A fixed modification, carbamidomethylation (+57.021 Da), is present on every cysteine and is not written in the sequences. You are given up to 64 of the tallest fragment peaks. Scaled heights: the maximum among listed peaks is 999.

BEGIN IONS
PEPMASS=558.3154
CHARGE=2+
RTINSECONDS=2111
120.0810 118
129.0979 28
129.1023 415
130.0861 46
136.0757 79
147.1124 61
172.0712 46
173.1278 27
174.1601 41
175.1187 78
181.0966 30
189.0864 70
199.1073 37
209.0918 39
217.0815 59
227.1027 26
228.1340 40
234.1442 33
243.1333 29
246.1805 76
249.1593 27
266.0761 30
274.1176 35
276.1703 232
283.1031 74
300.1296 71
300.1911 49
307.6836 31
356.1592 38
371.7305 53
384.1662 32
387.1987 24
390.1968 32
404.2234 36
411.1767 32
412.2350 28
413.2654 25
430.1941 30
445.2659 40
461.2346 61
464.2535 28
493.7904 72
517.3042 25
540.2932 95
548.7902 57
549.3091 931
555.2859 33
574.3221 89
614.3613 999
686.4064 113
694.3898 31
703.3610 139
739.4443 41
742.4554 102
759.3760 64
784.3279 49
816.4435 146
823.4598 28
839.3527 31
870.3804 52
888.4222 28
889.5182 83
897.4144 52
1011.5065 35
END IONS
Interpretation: EPFKPITQR [0.99]
Molecular formula: C51H82N14O14; Calculated monoisotopic mass: 1114.6135 Da; Matched intensity: 53%; Cleavages seen: 7 of 8; From protein: Malate synthase (MLS1, Q5APD2); Protein positions: 404-412; Precursor neutral mass: 1114.616 Da
Fragment matches:
614.3613: y5
549.3091: precursor-18^2
276.1703: internal-FK
120.0810: imm. F
742.4554: y6
889.5182: y7
175.1187: y1
493.7904: y8^2
371.7305: y6^2
445.2659: y7^2
209.0918: b2-18
356.1592: b3-18
199.1073: a2
404.2234: y3
694.3898: b6-18
307.6836: y5^2
227.1027: b2
517.3042: y4
387.1987: y3-17

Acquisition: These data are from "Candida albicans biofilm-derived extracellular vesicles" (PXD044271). Organism(s): Candida albicans. Conditions of this sample: strain: SC5314; material: biofilm-derived extracellular vesicles; medium: RPMI 1640 with HEPES; time: 48 h biofilm growth. Digestion: trypsin. Measured on Q Exactive HF.